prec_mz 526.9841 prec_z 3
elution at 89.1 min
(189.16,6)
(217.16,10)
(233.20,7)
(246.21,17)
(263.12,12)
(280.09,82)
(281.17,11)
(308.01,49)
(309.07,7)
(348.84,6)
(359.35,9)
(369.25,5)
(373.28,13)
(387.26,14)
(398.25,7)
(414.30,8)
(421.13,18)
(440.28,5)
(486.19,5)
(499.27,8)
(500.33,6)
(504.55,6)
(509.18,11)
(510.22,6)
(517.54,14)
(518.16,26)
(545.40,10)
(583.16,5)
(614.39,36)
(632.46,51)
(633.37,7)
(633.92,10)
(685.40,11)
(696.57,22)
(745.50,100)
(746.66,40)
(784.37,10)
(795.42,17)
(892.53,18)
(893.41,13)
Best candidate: PFQPLLVVAPTQLR
Assignment confidence: 0.99
Lower-ranked matches: nothing close
Formula: C75H123N19O18
Monoisotopic mass: 1577.9293 Da
Mass error: +0.7 ppm
Intensity explained: 26%
From protein: Zinc phosphodiesterase ELAC protein 2 (Elac2, Q80Y81)
Protein positions: 568-581
Observed mass: 1577.930 Da
Residues whose order the peaks leave open: P1-Q3, P4-L5, T11-R14
Fragment matches: a2+ (217.16), y5++ (308.01), b3+ (373.28), y4+ (517.54), b5+ (583.16), y5+ (614.39), y6+ (685.40), b6+ (696.57), y7+ (784.37), b7+ (795.42)

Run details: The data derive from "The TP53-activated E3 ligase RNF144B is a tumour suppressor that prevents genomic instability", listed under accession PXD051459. The sample originates from Mus musculus. Sample conditions: material: oncogene-expressing (E1A, HRas G12V) mouse embryonic fibroblasts; genotype: control shRNA (Renilla); medium: DMEM with 10% FBS. Peptides were produced with trypsin as the protease. Fragmentation by HCD; spectra measured on Orbitrap Eclipse. Fragment tolerance: 0.5 m/z.